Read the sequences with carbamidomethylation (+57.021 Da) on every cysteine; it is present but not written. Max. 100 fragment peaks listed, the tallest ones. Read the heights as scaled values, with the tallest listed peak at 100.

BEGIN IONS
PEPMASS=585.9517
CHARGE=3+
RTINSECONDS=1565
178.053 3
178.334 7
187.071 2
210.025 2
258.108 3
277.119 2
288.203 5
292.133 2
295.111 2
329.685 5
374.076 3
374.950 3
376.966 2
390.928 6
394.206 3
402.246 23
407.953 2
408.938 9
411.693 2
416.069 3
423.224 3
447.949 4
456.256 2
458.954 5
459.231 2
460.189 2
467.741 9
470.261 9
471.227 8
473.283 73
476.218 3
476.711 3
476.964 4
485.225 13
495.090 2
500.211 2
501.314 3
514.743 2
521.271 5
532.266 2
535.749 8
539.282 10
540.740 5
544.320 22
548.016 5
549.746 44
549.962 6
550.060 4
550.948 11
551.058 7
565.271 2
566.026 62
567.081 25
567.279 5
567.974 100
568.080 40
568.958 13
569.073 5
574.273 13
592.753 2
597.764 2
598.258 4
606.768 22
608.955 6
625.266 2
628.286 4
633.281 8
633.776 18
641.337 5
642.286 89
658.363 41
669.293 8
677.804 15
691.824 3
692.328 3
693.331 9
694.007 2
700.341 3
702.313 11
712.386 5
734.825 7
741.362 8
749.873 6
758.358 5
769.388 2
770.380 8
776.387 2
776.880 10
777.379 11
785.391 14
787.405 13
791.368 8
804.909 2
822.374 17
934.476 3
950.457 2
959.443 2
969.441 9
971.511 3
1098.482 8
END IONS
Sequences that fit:
#1 DAAVHAQEFENAANLR (confidence 0.99)
PTMs: none; Elemental formula: C74H114N24O26; Monoisotopic mass: 1754.8336 Da; Error: -0.2 ppm; Protein match: ATP-dependent Clp protease ATP-binding subunit ClpC (clpC, Q99W78); Neutral mass: 1754.833 Da; Residues the ladder does not order: D1-A2, H5-A6
Fragment annotation: 288.20: y2, 402.25: y3, 473.28: y4, 544.32: y5, 658.36: y6, 329.69: y6²⁺, 787.41: y7, 394.21: y7²⁺, 934.48: y8, 467.74: y8²⁺, 532.27: y9²⁺, 700.34: y12²⁺, 749.87: y13²⁺, 785.39: y14²⁺, 187.07: b2, 258.11: b3, 565.27: b6, 693.33: b7, 822.37: b8, 411.69: b8²⁺, 969.44: b9, 485.23: b9²⁺, 1098.48: b10, 549.75: b10²⁺, 606.77: b11²⁺, 642.29: b12²⁺, 677.80: b13²⁺, 734.83: b14²⁺, 791.37: b15²⁺, 456.26: y4-NH3, 641.34: y6-NH3, 769.39: y7-H2O, 770.38: y7-NH3, 459.23: y8-NH3²⁺, 691.82: y12-NH3²⁺, 741.36: y13-NH3²⁺, 776.39: y14-H2O²⁺, 776.88: y14-NH3²⁺, 476.71: b9-NH3²⁺, 540.74: b10-H2O²⁺, 597.76: b11-H2O²⁺, 598.26: b11-NH3²⁺, 633.28: b12-H2O²⁺, 633.78: b12-NH3²⁺, 669.29: b13-NH3²⁺, 277.12: int EF, 692.33: y12-NH3²⁺ 13C, 777.38: y14-NH3²⁺ 13C

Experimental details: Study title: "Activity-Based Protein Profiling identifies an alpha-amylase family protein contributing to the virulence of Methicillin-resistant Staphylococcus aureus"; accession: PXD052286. Sample: Staphylococcus aureus. Conditions of this sample: strain: USA300 JE2; material: cells; medium: tryptic soy agar with 100 mM MgCl2; time: 24 h growth; extract: streptavidin enrichment of probe-labelled proteins. Protease for the digest: trypsin. Instrument: LTQ Orbitrap; fragmentation: CID.